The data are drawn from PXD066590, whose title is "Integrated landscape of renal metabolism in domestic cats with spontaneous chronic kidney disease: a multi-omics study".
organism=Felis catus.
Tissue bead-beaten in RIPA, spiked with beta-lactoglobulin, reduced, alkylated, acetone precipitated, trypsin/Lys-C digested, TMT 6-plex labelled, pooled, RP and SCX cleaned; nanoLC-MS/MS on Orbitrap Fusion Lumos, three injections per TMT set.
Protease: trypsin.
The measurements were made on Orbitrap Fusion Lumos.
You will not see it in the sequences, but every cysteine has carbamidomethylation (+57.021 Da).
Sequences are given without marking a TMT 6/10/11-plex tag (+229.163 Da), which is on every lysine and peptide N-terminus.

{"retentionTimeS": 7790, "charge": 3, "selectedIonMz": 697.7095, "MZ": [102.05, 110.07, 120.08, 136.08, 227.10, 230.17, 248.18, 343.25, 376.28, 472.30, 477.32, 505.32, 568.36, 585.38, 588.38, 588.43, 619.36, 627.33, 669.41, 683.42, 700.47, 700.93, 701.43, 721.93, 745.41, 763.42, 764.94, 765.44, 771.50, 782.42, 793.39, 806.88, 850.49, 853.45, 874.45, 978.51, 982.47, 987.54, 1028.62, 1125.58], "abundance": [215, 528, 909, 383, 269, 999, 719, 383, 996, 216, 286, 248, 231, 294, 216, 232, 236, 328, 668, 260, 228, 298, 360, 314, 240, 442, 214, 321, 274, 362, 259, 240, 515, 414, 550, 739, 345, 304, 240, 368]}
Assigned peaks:
376.28  y1
505.32  y2
619.36  y3
782.42  y4
343.25  b1
763.42  b5
978.51  b7
1125.58  b8
745.41  b5-H2O
102.05  immonium E
120.08  immonium F
136.08  immonium Y
230.17  whole tag
Likeliest peptide: IFGTDSQFIAYNEK
ID confidence: confident
PTMs: only the fixed ones; Chemical formula: C91[13C]8H149N19[15N]2O28; Calculated monoisotopic mass: 2090.1090 Da; Precursor mass error: -1.1 ppm; Bond coverage: 8 of 13; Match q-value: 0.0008; Source protein: Fatty acid hydroxylase domain-containing protein (MSMO1, A0ABI7X314)